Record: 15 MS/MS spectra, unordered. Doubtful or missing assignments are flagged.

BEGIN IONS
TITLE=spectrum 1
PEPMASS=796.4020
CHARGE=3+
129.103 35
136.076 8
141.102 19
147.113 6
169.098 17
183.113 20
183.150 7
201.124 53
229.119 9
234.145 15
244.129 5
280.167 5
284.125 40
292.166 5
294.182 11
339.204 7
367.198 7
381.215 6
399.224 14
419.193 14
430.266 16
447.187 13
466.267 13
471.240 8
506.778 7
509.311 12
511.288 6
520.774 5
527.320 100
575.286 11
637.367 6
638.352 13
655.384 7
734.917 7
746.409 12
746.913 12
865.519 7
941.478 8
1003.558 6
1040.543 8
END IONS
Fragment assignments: 147.113 -> y1, 234.145 -> y2, 430.266 -> y4, 527.320 -> y5, 655.384 -> y6, 865.519 -> y8, 229.119 -> b2, 129.103 -> y1-H2O, 509.311 -> y5-H2O, 637.367 -> y6-H2O, 638.352 -> y6-NH3, 511.288 -> y10-H3PO4(2+), 201.124 -> a2, 141.102 -> internal-PA-CO, 169.098 -> internal-PA, 284.125 -> internal-PAD, 292.166 -> internal-YK, 294.182 -> internal-PPV, 339.204 -> internal-PIQ, 367.198 -> internal-PPTA, 381.215 -> internal-PPVS, 447.187 -> internal-PADY, 466.267 -> internal-PPTAV, 575.286 -> internal-PADYK, 136.076 -> imm. Y
Assignment: EVPADYKPPTAVSS[+79.9663]PIQPPVSK
Confidence: 55%
Close rivals: EVPADYKPPTAVS[+79.9663]SPIQPPVSK, 35%
Positional isomers that this scan does not fully resolve.

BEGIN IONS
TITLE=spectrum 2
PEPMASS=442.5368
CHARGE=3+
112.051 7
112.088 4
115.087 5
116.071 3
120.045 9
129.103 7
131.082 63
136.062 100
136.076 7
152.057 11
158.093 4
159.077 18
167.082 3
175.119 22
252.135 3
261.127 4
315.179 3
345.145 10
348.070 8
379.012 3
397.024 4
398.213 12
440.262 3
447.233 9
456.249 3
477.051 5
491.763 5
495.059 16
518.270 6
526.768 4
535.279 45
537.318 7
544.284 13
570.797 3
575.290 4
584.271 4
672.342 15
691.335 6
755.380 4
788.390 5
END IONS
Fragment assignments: 175.119 -> y1, 447.233 -> y4, 518.270 -> y5, 575.290 -> y6, 672.342 -> y7, 584.271 -> y11(2+), 159.077 -> b2, 158.093 -> y1-NH3, 755.380 -> y8-H3PO4, 456.249 -> y9-H3PO4(2+), 491.763 -> y10-H3PO4(2+), 535.279 -> y11-H3PO4(2+), 570.797 -> y12-H3PO4(2+), 131.082 -> a2, 315.179 -> internal-SAR, 112.088 -> imm. R-NH3
Assignment: SASART[+79.9663]PGAGSQR
Confidence: 99%
Close rivals: -

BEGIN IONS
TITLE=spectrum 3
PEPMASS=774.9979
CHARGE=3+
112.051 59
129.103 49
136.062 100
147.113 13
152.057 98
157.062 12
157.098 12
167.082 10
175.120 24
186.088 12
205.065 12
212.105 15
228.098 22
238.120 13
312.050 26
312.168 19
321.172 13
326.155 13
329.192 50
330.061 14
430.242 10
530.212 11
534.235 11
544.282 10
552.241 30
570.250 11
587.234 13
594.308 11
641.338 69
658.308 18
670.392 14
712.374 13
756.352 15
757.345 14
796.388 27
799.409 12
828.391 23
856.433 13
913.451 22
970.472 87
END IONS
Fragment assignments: 175.120 -> y1, 329.192 -> y3, 430.242 -> y4, 544.282 -> y5, 641.338 -> y6, 321.172 -> y6(2+), 712.374 -> y7, 799.409 -> y8, 856.433 -> y9, 913.451 -> y10, 970.472 -> y11, 828.391 -> y18(2+), 312.168 -> y3-NH3, 796.388 -> y18-CH4SO(2+), 157.062 -> b2-H2O, 228.098 -> b3-H2O, 570.250 -> b7-H3PO4, 129.103 -> internal-GV-CO, 157.098 -> internal-GV, 205.065 -> internal-M[+15.9949]G, 212.105 -> internal-PN, 530.212 -> internal-PPM[+15.9949]GM, 587.234 -> internal-PPM[+15.9949]GMG
Assignment: SSASS[+79.9663]PAPPM[+15.9949]GMGVGGGSAPNTPGR
Confidence: 40%
Close rivals: SS[+79.9663]ASSPAPPM[+15.9949]GMGVGGGSAPNTPGR, 15%; S[+79.9663]SASSPAPPM[+15.9949]GMGVGGGSAPNTPGR, 15%; SSAS[+79.9663]SPAPPMGM[+15.9949]GVGGGSAPNTPGR, 10%
Positional isomers that this scan does not fully resolve.

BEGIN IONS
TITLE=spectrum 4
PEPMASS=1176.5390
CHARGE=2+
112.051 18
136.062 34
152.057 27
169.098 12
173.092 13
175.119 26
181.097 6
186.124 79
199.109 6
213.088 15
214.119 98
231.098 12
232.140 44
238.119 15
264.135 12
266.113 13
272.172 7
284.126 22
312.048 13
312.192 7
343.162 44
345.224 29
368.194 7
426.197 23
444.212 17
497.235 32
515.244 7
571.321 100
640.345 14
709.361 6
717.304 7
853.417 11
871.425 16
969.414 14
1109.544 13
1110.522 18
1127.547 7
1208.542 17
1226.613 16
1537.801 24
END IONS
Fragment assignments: 175.119 -> y1, 232.140 -> y2, 345.224 -> y3, 571.321 -> y5, 969.414 -> y9, 214.119 -> b2, 343.162 -> b3, 444.212 -> b4, 515.244 -> b5, 717.304 -> b7, 1127.547 -> b11, 640.345 -> y6-H3PO4, 871.425 -> y9-H3PO4, 1226.613 -> y12-H3PO4, 1537.801 -> y15-H3PO4, 426.197 -> b4-H2O, 497.235 -> b5-H2O, 1109.544 -> b11-H2O, 1110.522 -> b11-NH3, 186.124 -> a2, 173.092 -> internal-TA, 181.097 -> internal-PT-H2O, 199.109 -> internal-PT, 213.088 -> internal-DP, 231.098 -> internal-ET, 312.192 -> internal-PTI
Assignment: NVETASDPTIVQQGSSS[+79.9663]PELGR
Confidence: 95%
Close rivals: -

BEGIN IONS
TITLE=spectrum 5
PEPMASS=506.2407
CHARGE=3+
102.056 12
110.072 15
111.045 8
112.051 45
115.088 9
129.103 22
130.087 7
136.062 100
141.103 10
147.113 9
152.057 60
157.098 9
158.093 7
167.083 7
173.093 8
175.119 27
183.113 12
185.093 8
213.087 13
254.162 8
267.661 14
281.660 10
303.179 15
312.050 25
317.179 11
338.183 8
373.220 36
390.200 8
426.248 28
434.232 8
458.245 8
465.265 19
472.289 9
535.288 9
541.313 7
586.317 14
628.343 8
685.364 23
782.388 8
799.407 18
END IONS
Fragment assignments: 175.119 -> y1, 434.232 -> y4, 535.288 -> y5, 158.093 -> y1-NH3, 102.056 -> imm. E
Assignment: KNSIAES[+79.9663]TATTTGR
Confidence: 25%
Close rivals: KNSIAEST[+79.9663]ATTTGR, 25%; KNS[+79.9663]IAESTATTTGR, 10%
Positional isomers that this scan does not fully resolve.

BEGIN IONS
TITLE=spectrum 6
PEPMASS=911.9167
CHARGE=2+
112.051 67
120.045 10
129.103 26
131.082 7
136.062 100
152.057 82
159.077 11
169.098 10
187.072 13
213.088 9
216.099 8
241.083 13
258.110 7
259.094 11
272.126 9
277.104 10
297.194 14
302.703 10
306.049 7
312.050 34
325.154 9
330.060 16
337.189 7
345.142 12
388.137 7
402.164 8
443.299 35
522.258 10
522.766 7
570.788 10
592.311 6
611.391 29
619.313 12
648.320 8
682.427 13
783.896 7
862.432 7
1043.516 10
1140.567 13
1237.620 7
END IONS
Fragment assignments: 443.299 -> y4, 611.391 -> y6, 682.427 -> y7, 159.077 -> b2, 216.099 -> b3, 345.142 -> b4, 129.103 -> y1-H2O, 783.896 -> y16-H3PO4(2+), 131.082 -> a2
Assignment: SAGEIS[+79.9663]NDDTAAPAPAKK
Confidence: 55%
Close rivals: SAGEISNDDT[+79.9663]AAPAPAKK, 30%
Positional isomers that this scan does not fully resolve.

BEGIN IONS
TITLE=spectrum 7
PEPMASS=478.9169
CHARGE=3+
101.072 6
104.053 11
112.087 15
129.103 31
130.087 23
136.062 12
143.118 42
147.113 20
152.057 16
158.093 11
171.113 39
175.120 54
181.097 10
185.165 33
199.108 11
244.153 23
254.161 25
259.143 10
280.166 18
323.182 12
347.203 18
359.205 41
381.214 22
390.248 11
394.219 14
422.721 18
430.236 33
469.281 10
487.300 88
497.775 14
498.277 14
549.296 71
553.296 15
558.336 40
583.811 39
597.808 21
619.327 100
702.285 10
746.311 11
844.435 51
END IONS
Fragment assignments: 147.113 -> y1, 390.248 -> y3, 487.300 -> y4, 244.153 -> y4(2+), 558.336 -> y5, 129.103 -> y1-H2O, 130.087 -> y1-NH3, 181.097 -> b2-H3PO4, 280.166 -> b3-H3PO4, 381.214 -> b4-H3PO4, 746.311 -> b7-H2O, 112.087 -> imm. R-NH3
Assignment: T[+79.9663]PVTPTSIAPSRK
Confidence: 65%
Close rivals: TPVT[+79.9663]PTSIAPSRK, 30%
Positional isomers that this scan does not fully resolve.

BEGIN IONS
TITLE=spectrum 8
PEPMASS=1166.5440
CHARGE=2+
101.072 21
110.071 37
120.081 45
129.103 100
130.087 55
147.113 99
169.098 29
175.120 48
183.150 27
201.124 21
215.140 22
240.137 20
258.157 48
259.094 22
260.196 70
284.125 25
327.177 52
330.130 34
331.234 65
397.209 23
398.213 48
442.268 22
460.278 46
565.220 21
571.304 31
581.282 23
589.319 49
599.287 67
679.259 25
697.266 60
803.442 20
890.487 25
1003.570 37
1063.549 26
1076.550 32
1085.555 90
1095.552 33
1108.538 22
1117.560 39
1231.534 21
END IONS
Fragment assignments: 147.113 -> y1, 260.196 -> y2, 331.234 -> y3, 460.278 -> y4, 589.319 -> y5, 803.442 -> y7, 890.487 -> y8, 1003.570 -> y9, 258.157 -> b2, 697.266 -> b6, 129.103 -> y1-H2O, 130.087 -> y1-NH3, 442.268 -> y4-H2O, 571.304 -> y5-H2O, 327.177 -> b3-H3PO4, 398.213 -> b4-H3PO4, 565.220 -> b5-H2O, 599.287 -> b6-H3PO4, 679.259 -> b6-H2O, 1231.534 -> b12-H3PO4, 1117.560 -> prec-H3PO4(2+), 201.124 -> internal-LS, 215.140 -> internal-TI, 259.094 -> internal-EE, 330.130 -> internal-EEA
Assignment: RTS[+79.9663]ASNPM[+15.9949]SSVDLSTIEEALK
Confidence: 85%
Close rivals: RT[+79.9663]SASNPM[+15.9949]SSVDLSTIEEALK, 15%
Positional isomers that this scan does not fully resolve.

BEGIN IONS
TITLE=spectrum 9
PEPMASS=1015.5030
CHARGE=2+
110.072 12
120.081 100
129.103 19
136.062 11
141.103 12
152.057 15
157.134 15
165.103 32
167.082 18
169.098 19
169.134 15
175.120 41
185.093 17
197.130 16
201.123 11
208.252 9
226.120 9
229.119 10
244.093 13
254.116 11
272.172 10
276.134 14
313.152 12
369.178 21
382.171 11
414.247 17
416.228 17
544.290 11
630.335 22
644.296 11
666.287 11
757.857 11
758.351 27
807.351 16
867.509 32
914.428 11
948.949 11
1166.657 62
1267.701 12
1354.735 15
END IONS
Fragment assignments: 175.120 -> y1, 416.228 -> y4, 544.290 -> y5, 867.509 -> y8, 1166.657 -> y11, 1267.701 -> y12, 1354.735 -> y13, 197.130 -> b2, 169.134 -> a2, 313.152 -> internal-PSGA
Assignment: VPS[+79.9663]PSGASTPTTPLLQGPSR
Confidence: 65%
Close rivals: VPSPS[+79.9663]GASTPTTPLLQGPSR, 25%
Positional isomers that this scan does not fully resolve.

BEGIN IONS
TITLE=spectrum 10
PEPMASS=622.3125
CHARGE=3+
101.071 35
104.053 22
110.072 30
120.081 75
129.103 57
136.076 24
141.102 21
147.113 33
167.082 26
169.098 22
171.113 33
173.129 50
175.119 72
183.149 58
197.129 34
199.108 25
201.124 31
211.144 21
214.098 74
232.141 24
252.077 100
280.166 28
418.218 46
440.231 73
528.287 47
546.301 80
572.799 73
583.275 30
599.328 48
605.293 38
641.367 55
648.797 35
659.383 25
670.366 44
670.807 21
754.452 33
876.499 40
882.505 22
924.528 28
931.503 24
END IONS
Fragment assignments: 175.119 -> y1, 528.287 -> b4, 641.367 -> b5, 754.452 -> b6, 882.505 -> b7, 599.328 -> y6-H3PO4, 670.366 -> y7-H3PO4, 101.071 -> imm. Q
Assignment: ERELLLQNTAANAVS[+79.9663]R
Confidence: 75%
Close rivals: ERELLLQNT[+79.9663]AANAVSR, 15%
Positional isomers that this scan does not fully resolve.

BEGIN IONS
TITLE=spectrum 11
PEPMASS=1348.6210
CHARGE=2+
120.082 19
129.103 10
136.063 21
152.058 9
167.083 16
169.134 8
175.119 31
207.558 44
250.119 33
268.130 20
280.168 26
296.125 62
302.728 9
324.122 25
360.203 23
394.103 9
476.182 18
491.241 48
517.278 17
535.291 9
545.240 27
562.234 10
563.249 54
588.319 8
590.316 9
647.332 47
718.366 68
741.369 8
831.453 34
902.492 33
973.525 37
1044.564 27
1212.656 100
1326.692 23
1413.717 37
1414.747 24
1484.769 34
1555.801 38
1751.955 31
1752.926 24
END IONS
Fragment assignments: 175.119 -> y1, 360.203 -> y3, 491.241 -> y4, 590.316 -> y5, 647.332 -> y6, 718.366 -> y7, 831.453 -> y8, 902.492 -> y9, 973.525 -> y10, 1044.564 -> y11, 1212.656 -> y13, 1326.692 -> y14, 1413.717 -> y15, 1484.769 -> y16, 1555.801 -> y17, 1751.955 -> y19, 394.103 -> internal-PS[+79.9663]E
Assignment: SVPS[+79.9663]EPST[+79.9663]PVAASNPAAAAIAGVMANR
Confidence: 30%
Close rivals: S[+79.9663]VPSEPST[+79.9663]PVAASNPAAAAIAGVMANR, 20%; SVPSEPS[+79.9663]T[+79.9663]PVAASNPAAAAIAGVMANR, 15%; SVPS[+79.9663]EPS[+79.9663]TPVAASNPAAAAIAGVMANR, 10%
Positional isomers that this scan does not fully resolve.

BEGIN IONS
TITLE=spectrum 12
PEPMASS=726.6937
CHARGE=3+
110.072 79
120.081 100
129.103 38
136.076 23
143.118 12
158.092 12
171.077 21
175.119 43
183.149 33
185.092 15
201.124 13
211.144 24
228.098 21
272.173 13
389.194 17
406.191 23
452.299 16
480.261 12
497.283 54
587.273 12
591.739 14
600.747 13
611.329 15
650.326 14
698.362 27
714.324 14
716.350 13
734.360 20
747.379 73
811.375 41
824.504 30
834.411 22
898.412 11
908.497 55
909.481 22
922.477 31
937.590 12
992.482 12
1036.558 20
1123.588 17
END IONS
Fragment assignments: 175.119 -> y1, 714.324 -> y6, 811.375 -> y7, 406.191 -> y7(2+), 898.412 -> y8, 922.477 -> b8, 158.092 -> y1-NH3, 650.326 -> y6-CH4SO, 747.379 -> y7-CH4SO, 834.411 -> y8-CH4SO, 992.482 -> y10-CH4SO, 452.299 -> b4-H3PO4, 734.360 -> b6-H2O, 824.504 -> b8-H3PO4, 937.590 -> b9-H3PO4, 120.081 -> imm. F
Assignment: RLS[+79.9663]ITTLGLSGTSPSASFM[+15.9949]R
Confidence: 80%
Close rivals: RLSIT[+79.9663]TLGLSGTSPSASFM[+15.9949]R, 5%
Positional isomers that this scan does not fully resolve.

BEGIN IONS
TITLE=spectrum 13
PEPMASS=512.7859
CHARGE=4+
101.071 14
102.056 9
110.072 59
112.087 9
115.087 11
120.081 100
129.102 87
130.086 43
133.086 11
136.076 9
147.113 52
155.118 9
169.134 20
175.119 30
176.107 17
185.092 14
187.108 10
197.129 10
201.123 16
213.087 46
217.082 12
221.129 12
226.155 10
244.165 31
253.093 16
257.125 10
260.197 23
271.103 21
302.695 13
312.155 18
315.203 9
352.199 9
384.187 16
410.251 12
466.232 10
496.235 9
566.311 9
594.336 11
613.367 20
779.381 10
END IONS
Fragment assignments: 147.113 -> y1, 244.165 -> y2, 613.367 -> y5, 129.102 -> b2(2+), 130.086 -> y1-NH3, 226.155 -> y2-H2O, 779.381 -> b6-H2O, 101.071 -> imm. Q, 102.056 -> imm. E, 136.076 -> imm. Y
Assignment: KKSY[+79.9663]PLISEIPVQQLPK
Confidence: 45%
Close rivals: KKS[+79.9663]YPLISEIPVQQLPK, 20%; KKSYPLIS[+79.9663]EIPVQQLPK, 20%
Positional isomers that this scan does not fully resolve.

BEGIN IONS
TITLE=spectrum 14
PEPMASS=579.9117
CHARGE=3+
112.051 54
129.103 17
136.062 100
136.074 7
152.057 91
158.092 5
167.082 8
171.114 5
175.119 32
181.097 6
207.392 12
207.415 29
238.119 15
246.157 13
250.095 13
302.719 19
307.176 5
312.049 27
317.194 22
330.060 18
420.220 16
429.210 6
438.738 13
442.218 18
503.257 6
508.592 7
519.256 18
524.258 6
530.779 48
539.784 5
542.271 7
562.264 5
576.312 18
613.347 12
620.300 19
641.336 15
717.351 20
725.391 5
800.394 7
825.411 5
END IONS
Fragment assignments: 175.119 -> y1, 246.157 -> y2, 317.194 -> y3, 519.256 -> y5, 620.300 -> y6, 717.351 -> y7, 158.092 -> y1-NH3, 800.394 -> y8-H3PO4, 542.271 -> b6-H3PO4, 641.336 -> b7-H3PO4
Assignment: SASRAS[+79.9663]VTT[+79.9663]PTSDAAR
Confidence: 30%
Close rivals: S[+79.9663]ASRASVTT[+79.9663]PTSDAAR, 30%; SAS[+79.9663]RASVTT[+79.9663]PTSDAAR, 25%; SASRASVT[+79.9663]T[+79.9663]PTSDAAR, 5%
Positional isomers that this scan does not fully resolve.

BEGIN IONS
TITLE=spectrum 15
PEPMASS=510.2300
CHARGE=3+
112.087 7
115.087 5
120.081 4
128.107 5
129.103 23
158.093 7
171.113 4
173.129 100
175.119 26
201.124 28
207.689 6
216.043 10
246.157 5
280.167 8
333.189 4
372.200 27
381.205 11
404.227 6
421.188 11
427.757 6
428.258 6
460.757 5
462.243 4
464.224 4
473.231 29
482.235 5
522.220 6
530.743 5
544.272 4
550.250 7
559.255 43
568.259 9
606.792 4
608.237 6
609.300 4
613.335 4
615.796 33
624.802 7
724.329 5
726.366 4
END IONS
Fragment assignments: 175.119 -> y1, 246.157 -> y2, 333.189 -> y3, 404.227 -> y4, 421.188 -> y8(2+), 522.220 -> y10(2+), 608.237 -> y12(2+), 201.124 -> b2, 158.093 -> y1-NH3, 372.200 -> y8-H3PO4(2+), 473.231 -> y10-H3PO4(2+), 530.743 -> y11-H3PO4(2+), 559.255 -> y12-H3PO4(2+), 615.796 -> y13-H3PO4(2+), 173.129 -> a2, 171.113 -> internal-IG, 112.087 -> imm. R-NH3
Assignment: SLIGDSDGGRS[+79.9663]ASAR
Confidence: 90%
Close rivals: SLIGDS[+79.9663]DGGRSASAR, 5%
Positional isomers that this scan does not fully resolve.

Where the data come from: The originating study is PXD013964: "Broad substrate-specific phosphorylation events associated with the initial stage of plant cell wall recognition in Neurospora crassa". In terms of species, the sample is from Neurospora crassa. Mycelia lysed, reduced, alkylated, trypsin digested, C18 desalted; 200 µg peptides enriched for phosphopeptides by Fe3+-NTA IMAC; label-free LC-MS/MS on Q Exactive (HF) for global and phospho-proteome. Proteolysis was carried out with trypsin.